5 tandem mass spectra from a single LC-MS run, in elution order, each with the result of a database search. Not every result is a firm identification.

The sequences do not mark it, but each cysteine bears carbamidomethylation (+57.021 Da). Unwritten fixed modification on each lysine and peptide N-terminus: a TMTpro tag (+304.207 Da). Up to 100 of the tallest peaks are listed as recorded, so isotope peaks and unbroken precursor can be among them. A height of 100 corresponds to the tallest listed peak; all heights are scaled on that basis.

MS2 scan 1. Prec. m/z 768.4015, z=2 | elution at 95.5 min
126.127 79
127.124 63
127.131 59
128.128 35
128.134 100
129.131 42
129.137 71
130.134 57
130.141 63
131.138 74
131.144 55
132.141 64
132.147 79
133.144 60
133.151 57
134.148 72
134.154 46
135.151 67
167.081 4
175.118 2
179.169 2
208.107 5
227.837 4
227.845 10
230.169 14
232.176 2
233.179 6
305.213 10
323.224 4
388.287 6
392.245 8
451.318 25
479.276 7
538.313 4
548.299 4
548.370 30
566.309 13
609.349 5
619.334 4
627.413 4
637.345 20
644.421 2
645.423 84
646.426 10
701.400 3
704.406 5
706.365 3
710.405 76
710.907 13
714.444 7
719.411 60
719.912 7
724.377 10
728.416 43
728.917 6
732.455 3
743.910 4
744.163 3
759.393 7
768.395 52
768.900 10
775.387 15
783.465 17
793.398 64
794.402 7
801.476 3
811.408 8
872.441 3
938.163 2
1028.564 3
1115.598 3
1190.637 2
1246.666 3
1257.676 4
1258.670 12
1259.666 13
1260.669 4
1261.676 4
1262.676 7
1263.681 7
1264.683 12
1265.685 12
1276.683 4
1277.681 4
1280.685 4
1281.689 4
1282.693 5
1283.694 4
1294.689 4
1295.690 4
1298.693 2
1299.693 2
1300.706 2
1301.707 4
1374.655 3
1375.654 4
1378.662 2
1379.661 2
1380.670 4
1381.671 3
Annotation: 128.134 is reporter, 645.423 is y3, 126.127 is reporter, 132.147 is reporter, 131.138 is reporter, 134.148 is reporter, 129.137 is reporter, 135.151 is reporter, 132.141 is reporter, 793.398 is b6-H3PO4, 130.141 is reporter, 127.124 is reporter, 719.411 is precursor-H3PO4++, 133.144 is reporter, 127.131 is reporter, 133.151 is reporter, 130.134 is reporter, 131.144 is reporter, 768.395 is precursor++, 134.154 is reporter, 129.131 is reporter, 128.128 is reporter, 548.370 is y2, 451.318 is y1, 637.345 is b4, 566.309 is b3, 768.900 is precursor++ iso1, 724.377 is b5, 305.213 is whole tag, 646.426 is y3 iso1, 392.245 is b1, 714.444 is y4-H3PO4, 479.276 is b2, 719.912 is precursor-H3PO4++ iso1, 759.393 is precursor-H2O++, 794.402 is b6-H3PO4 iso1, 609.349 is a4, 627.413 is y3-H2O, 538.313 is a3, 619.334 is b4-H2O, 548.299 is b3-H2O, 801.476 is y5-H3PO4, 706.365 is b5-H2O
Peptide candidates: {"SSSASS[Phospho]PPK": "very likely"}

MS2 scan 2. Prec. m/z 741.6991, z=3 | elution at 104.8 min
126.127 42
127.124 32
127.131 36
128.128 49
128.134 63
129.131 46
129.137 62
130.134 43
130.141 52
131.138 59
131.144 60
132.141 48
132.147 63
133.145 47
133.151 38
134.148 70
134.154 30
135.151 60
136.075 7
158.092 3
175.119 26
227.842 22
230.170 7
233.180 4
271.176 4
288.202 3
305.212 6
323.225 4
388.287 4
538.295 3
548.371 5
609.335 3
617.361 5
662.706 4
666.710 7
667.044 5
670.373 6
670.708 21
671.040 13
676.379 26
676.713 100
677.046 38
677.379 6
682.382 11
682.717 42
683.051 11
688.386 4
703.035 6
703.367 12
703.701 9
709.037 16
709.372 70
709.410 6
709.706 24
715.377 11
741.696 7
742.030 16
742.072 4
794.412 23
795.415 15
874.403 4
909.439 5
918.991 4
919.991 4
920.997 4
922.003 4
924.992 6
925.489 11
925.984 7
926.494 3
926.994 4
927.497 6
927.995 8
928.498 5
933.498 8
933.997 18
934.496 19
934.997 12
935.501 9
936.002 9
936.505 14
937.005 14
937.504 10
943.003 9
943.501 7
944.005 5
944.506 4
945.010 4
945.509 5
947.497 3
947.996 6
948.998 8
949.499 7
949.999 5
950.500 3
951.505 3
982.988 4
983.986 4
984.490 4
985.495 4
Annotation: 134.148 is reporter, 128.134 is reporter, 132.147 is reporter, 129.137 is reporter, 131.144 is reporter, 135.151 is reporter, 131.138 is reporter, 130.141 is reporter, 128.128 is reporter, 132.141 is reporter, 133.145 is reporter, 129.131 is reporter, 130.134 is reporter, 126.127 is reporter, 133.151 is reporter, 127.131 is reporter, 127.124 is reporter, 134.154 is reporter, 175.119 is y1, 794.412 is y7, 709.037 is precursor-H3PO4+++, 742.030 is precursor+++ iso1, 795.415 is y7 iso1, 741.696 is precursor+++, 136.075 is imm Y, 305.212 is whole tag, 617.361 is b3-H3PO4, 909.439 is y8, 271.176 is y2-NH3, 288.202 is y2, 158.092 is y1-NH3, 538.295 is y4, 609.335 is y5
Peptide candidates: {"S[Phospho]SRKS[Phospho]DANASYLR": "toss-up", "SS[Phospho]RKS[Phospho]DANASYLR": "long shot"}
Same sequence; the site is what is uncertain.

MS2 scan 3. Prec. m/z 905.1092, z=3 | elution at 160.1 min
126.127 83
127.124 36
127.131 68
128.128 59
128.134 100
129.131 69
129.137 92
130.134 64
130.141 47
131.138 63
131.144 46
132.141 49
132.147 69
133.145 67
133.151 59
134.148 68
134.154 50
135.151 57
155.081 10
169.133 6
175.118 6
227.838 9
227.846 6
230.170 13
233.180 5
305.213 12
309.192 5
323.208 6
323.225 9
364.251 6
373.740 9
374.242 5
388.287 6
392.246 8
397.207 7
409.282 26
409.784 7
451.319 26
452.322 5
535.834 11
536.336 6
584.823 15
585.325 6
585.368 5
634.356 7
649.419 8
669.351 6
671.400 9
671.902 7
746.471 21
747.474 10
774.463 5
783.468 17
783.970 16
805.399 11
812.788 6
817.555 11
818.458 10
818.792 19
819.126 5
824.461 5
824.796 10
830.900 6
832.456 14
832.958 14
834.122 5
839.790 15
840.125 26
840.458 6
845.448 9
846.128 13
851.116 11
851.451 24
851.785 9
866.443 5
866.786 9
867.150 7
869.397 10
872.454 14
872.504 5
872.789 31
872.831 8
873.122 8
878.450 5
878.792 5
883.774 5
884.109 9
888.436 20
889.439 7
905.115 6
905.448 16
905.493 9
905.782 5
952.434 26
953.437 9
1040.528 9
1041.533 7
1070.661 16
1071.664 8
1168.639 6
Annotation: 128.134 is reporter, 129.137 is reporter, 126.127 is reporter, 129.131 is reporter, 132.147 is reporter, 127.131 is reporter, 134.148 is reporter, 133.145 is reporter, 130.134 is reporter, 131.138 is reporter, 133.151 is reporter, 128.128 is reporter, 135.151 is reporter, 134.154 is reporter, 132.141 is reporter, 130.141 is reporter, 131.144 is reporter, 127.124 is reporter, 872.789 is precursor-H3PO4+++ iso1, 409.282 is y4++, 451.319 is y1, 952.434 is b7-H3PO4, 783.468 is y12-H3PO4++, 783.970 is y12-H3PO4++ iso1, 1070.661 is y7-H3PO4, 584.823 is y7++, 872.454 is precursor-H3PO4+++, 832.958 is y12++ iso1, 832.456 is y12++, 305.213 is whole tag, 535.834 is y7-H3PO4++, 805.399 is b6-CH4SO, 817.555 is y4, 869.397 is b6, 953.437 is b7-H3PO4 iso1, 884.109 is precursor-CH4SO+++ iso1, 392.246 is b1, 873.122 is precursor-H3PO4+++ iso2, 1071.664 is y7-H3PO4 iso1, 634.356 is y8++, 409.784 is y4++ iso1, 397.207 is internal PGLE, 536.336 is y7-H3PO4++ iso1, 1168.639 is y7, 585.325 is y7++ iso1, 364.251 is a1, 585.368 is y8-H3PO4++, 452.322 is y1 iso1, 883.774 is precursor-CH4SO+++
Peptide candidates: {"SM[Oxidation]GTGDT[Phospho]PGLEVPSS[Phospho]PLRK": "very likely", "SM[Oxidation]GTGDT[Phospho]PGLEVPS[Phospho]SPLRK": "long shot"}
Same sequence; the site is what is uncertain.

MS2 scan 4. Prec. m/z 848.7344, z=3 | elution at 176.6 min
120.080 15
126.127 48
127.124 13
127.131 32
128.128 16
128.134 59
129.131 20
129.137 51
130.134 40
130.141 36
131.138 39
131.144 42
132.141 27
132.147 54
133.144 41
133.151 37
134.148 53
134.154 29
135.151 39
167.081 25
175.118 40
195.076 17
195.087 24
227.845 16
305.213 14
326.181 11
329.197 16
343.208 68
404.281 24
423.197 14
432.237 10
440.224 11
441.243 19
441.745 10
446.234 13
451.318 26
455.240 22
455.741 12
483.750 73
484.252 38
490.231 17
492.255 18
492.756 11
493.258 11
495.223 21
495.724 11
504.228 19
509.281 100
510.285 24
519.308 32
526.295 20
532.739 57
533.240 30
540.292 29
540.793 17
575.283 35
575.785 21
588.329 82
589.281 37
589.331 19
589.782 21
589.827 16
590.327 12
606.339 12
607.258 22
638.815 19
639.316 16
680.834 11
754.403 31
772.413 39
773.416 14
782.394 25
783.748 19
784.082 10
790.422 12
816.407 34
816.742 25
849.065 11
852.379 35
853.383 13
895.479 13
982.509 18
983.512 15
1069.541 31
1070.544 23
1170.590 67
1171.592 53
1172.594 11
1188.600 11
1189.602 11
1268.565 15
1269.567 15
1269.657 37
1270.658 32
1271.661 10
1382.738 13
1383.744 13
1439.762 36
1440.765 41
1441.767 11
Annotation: 509.281 is y5-H3PO4, 588.329 is b3-H3PO4, 483.750 is b7-H3PO4++, 343.208 is y3, 1170.590 is y11-H3PO4, 128.134 is reporter, 532.739 is b7++, 132.147 is reporter, 134.148 is reporter, 1171.592 is y11-H3PO4 iso1, 129.137 is reporter, 126.127 is reporter, 131.144 is reporter, 133.144 is reporter, 1440.765 is y14-H3PO4 iso1, 175.118 is y1, 130.134 is reporter, 131.138 is reporter, 772.413 is b5-H3PO4, 135.151 is reporter, 484.252 is b7-H3PO4++ iso1, 133.151 is reporter, 1269.657 is y12-H3PO4, 589.281 is b8++, 130.141 is reporter, 1439.762 is y14-H3PO4, 852.379 is b5-H2O, 519.308 is b2, 127.131 is reporter, 1270.658 is y12-H3PO4 iso1, 1069.541 is y10-H3PO4, 533.240 is b7++ iso1, 134.154 is reporter, 540.292 is b8-H3PO4++, 132.141 is reporter, 782.394 is y7-H3PO4, 195.087 is internal HG, 404.281 is b1, 510.285 is y5-H3PO4 iso1, 1070.544 is y10-H3PO4 iso1, 455.240 is b6-H3PO4++, 607.258 is y5, 589.782 is b8++ iso1, 495.223 is b6-H2O++, 129.131 is reporter, 589.331 is b3-H3PO4 iso1, 504.228 is b6++, 638.815 is b9++, 982.509 is y9-H3PO4, 492.255 is internal PSHGL, 540.793 is b8-H3PO4++ iso1, 128.128 is reporter, 639.316 is b9++ iso1, 1269.567 is y11 iso1, 1268.565 is y11, 983.512 is y9-H3PO4 iso1, 773.416 is b5-H3PO4 iso1, 305.213 is whole tag, 853.383 is b5-H2O iso1, 1383.744 is y13-H3PO4 iso1, 1382.738 is y13-H3PO4, 127.124 is reporter, 895.479 is y8-H3PO4, 455.741 is b6-H3PO4++ iso1, 493.258 is internal PSHGL iso1, 1441.767 is y14-H3PO4 iso2, 326.181 is y3-NH3, 1172.594 is y11-H3PO4 iso2, 495.724 is b6-H2O++ iso1, 1271.661 is y12-H3PO4 iso2
Peptide candidates: {"VDS[Phospho]PSHGLVTSSLCIPS[Phospho]PAR": "very likely"}

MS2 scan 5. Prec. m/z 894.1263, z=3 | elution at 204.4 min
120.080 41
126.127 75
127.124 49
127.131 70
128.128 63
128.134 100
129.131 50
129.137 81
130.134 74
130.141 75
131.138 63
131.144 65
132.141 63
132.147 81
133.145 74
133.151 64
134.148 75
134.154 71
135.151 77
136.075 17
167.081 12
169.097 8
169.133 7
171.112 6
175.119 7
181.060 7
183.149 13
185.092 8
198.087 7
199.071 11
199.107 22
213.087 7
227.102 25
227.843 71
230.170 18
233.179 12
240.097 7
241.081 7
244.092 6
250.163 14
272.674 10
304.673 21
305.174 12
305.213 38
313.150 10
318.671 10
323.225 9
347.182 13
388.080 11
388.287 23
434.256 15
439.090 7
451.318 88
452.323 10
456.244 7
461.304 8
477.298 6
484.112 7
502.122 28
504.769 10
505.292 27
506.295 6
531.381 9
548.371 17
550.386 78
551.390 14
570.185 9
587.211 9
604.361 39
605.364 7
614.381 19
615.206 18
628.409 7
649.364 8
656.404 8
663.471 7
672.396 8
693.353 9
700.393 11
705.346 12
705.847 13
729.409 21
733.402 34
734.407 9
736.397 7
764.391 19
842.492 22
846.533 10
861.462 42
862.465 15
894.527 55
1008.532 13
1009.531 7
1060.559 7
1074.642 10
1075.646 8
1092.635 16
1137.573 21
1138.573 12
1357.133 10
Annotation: 128.134 is reporter, 451.318 is y1, 132.147 is reporter, 129.137 is reporter, 550.386 is y2, 135.151 is reporter, 134.148 is reporter, 126.127 is reporter, 130.141 is reporter, 133.145 is reporter, 130.134 is reporter, 134.154 is reporter, 127.131 is reporter, 131.144 is reporter, 133.151 is reporter, 131.138 is reporter, 128.128 is reporter, 132.141 is reporter, 129.131 is reporter, 127.124 is reporter, 861.462 is b5, 120.080 is imm F, 604.361 is b3, 305.213 is whole tag, 733.402 is b4, 505.292 is b2, 1137.573 is b7, 862.465 is b5 iso1, 434.256 is b1, 551.390 is y2 iso1, 1008.532 is b6, 1138.573 is b7 iso1, 1074.642 is y7-H3PO4, 846.533 is y5-H3PO4, 452.323 is y1 iso1, 734.407 is b4 iso1, 1075.646 is y7-H3PO4 iso1, 1009.531 is b6 iso1, 605.364 is b3 iso1, 663.471 is y3, 506.295 is b2 iso1, 477.298 is a2
Peptide candidates: {"EAVEQFESQGVDLS[Phospho]NIVK": "near certain"}

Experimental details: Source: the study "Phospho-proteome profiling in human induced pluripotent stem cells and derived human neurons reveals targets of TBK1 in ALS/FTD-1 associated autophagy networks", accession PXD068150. Biological source: Homo sapiens. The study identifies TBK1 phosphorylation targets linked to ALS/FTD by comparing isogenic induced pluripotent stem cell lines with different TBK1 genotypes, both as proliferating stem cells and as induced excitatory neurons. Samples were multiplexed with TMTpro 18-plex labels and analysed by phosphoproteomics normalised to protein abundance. The sample: method: TMTpro 18-plex, Orbitrap HCD MS2. Cleaved with trypsin. These are HCD spectra.